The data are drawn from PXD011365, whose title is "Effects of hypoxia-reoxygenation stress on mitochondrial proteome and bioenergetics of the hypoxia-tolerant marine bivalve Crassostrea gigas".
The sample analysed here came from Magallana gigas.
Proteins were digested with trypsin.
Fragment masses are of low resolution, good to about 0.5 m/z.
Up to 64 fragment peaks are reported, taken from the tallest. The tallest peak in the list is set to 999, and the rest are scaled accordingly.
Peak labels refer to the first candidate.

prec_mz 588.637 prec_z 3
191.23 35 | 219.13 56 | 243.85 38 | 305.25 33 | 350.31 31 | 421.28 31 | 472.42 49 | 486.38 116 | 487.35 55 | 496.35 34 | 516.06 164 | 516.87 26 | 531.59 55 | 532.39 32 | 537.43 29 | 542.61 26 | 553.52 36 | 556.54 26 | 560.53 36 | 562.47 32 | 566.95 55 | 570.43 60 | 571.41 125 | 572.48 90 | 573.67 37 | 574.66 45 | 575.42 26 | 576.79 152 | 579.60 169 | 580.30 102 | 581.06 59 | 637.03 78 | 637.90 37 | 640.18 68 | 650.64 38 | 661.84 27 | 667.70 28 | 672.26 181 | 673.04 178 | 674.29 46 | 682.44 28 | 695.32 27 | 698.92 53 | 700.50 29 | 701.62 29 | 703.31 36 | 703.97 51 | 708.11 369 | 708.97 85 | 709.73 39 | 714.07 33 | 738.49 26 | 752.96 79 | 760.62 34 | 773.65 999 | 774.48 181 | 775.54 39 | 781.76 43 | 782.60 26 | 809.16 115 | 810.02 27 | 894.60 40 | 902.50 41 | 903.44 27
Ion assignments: 486.38 (y4); 637.03 (y11^2+); 672.26 (y12^2+ +A); 708.11 (y13^2+ +A); 773.65 (y14^2+ +M); 809.16 (y15^2+ +A); 219.13 (b2 +FA); 421.28 (b4 +MA); 516.06 (y9^2+ or y14^3+)
ID: FAMAAELSSEKIPVDR, 99%
Modifications: none
Formula: C77H126N20O25S
Theoretical neutral mass: 1762.8924 Da
Bonds covered: 6 of 15
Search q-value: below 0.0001
Protein's organism: Magallana gigas